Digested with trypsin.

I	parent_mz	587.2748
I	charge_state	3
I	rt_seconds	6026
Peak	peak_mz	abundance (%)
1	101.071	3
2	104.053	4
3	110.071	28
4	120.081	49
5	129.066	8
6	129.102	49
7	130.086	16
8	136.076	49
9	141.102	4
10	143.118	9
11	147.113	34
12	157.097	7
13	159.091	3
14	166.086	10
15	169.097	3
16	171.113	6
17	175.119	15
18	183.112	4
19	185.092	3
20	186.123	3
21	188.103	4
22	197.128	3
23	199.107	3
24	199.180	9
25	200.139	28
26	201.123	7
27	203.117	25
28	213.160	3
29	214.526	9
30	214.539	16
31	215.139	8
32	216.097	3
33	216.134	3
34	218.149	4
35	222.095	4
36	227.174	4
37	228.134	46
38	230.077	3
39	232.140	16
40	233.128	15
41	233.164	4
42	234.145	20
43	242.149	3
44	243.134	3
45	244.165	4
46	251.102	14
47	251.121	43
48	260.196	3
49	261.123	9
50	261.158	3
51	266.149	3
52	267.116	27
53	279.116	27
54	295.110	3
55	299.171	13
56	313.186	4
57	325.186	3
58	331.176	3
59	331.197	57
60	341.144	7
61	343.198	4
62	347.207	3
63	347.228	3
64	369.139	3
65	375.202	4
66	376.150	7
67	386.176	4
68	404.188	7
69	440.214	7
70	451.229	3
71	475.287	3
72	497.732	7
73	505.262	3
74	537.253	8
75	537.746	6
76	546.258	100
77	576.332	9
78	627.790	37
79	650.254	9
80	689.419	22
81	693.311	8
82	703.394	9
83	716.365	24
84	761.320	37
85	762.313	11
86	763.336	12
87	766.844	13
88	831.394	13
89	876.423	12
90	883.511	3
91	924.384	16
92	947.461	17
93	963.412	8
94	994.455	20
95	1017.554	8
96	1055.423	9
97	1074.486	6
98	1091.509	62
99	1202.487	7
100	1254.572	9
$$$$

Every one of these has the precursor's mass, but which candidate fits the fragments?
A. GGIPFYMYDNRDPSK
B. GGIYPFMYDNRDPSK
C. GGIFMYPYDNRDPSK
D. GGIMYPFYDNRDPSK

(C)

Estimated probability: 0.99
Labelled peaks:
- y9++, 546.258
- y9, 1091.509
- y3, 331.197
- F immonium, 120.081
- Y immonium, 136.076
- y1-H2O, 129.102
- b3, 228.134
- internal-FM-CO, 251.121
- y10++, 627.790
- internal-PYDNRD, 761.320
- y1, 147.113
- a3, 200.139
- internal-MY-CO, 267.116
- internal-FM, 279.116
- y6, 716.365
- y2, 234.145
- y8, 994.455
- y1-NH3, 130.086
- internal-YP-CO, 233.128
- y7, 831.394
- y12++, 766.844
- y10, 1254.572
- internal-YP, 261.123
- internal-GI-CO, 143.118
- y11++, 693.311
- y9-H2O++, 537.253
- internal-PYD, 376.150
- y3-H2O++, 157.097
- y8++, 497.732
- y9-NH3++, 537.746
- y9-NH3, 1074.486
- internal-GI, 171.113
- M immonium, 104.053
- internal-DNR, 386.176
- internal-IF-CO, 233.164
- y3-H2O, 313.186
- b4, 375.202
- a4, 347.207
- y2-H2O, 216.134
- internal-PS, 185.092
- internal-IF, 261.158
- internal-MY, 295.110
- internal-DN, 230.077